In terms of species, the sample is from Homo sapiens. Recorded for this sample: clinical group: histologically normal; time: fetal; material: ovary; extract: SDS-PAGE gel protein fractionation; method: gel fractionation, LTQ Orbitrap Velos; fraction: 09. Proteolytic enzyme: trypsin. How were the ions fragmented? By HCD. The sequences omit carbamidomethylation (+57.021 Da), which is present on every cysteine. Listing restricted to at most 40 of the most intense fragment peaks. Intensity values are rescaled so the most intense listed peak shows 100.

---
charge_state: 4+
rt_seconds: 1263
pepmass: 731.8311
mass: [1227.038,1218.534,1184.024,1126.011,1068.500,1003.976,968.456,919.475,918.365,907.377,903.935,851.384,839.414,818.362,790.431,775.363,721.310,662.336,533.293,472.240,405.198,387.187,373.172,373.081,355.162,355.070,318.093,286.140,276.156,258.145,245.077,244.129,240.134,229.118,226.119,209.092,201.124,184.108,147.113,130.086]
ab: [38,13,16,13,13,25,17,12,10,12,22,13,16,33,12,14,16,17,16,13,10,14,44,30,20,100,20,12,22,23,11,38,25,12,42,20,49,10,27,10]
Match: DKEVSDDEAEEKEDKEEEKEKEEK, secure
Elemental formula: C118H190N30O56 | Calculated mass: 2923.2942 Da | Precursor error: +0.4 ppm | Matched intensity: 73% | Species: Homo sapiens | Stretches of unproven order: D1-K2, S5-D6, E13-E17
Peak identities:
147.113 y1
276.156 y2
405.198 y3
533.293 y4
662.336 y5
790.431 y6
919.475 y7
775.363 y12^2
839.414 y13^2
903.935 y14^2
968.456 y15^2
1003.976 y16^2
1068.500 y17^2
1126.011 y18^2
1227.038 y20^2
818.362 y20^3
851.384 y21^3
244.129 b2
373.172 b3
472.240 b4
918.365 b8
130.086 y1-NH3
258.145 y2-H2O
387.187 y3-H2O
1218.534 y20-NH3^2
226.119 b2-H2O
355.162 b3-H2O
201.124 EV-CO internal
229.118 EV internal
245.077 DE internal
318.093 SDD internal